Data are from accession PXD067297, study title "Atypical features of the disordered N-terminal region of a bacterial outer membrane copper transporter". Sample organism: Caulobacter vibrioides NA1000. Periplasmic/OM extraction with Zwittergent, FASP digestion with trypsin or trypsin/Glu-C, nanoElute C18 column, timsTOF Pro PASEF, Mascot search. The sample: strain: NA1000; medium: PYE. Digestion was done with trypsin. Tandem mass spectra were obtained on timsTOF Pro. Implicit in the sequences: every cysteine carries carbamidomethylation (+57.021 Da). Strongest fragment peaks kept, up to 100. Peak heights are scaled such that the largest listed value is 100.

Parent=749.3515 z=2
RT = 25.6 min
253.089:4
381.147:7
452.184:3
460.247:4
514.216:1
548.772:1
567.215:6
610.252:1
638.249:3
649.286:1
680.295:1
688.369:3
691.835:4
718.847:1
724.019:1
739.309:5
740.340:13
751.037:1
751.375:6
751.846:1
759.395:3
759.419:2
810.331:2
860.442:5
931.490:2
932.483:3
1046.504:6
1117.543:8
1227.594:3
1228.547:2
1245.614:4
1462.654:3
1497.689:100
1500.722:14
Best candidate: DHQADATALDDLGR
Match probability: 0.99
Close rivals: none
Formula: C60H96N20O25
Monoisotopic mass: 1496.6855 Da
Error: +1.9 ppm
Share of listed intensity explained: 83%
Bond coverage: 9 of 13
Protein match: Na(+)/H(+) antiporter NhaA (nhaA, Q9AAZ2)
Organism: Caulobacter vibrioides
Measured neutral mass: 1496.688 Da
Order not shown by the fragments: L9-D10, D11-R14
Assignments: 460.247 [y4], 688.369 [y6], 759.395 [y7], 860.442 [y8], 931.490 [y9], 1046.504 [y10], 1117.543 [y11], 1245.614 [y12], 691.835 [y13(2+)], 253.089 [b2], 381.147 [b3], 452.184 [b4], 567.215 [b5], 638.249 [b6], 739.309 [b7], 810.331 [b8], 1227.594 [y12-H2O], 610.252 [a6], 740.340 [parent-H2O(2+)], 1497.689 [parent]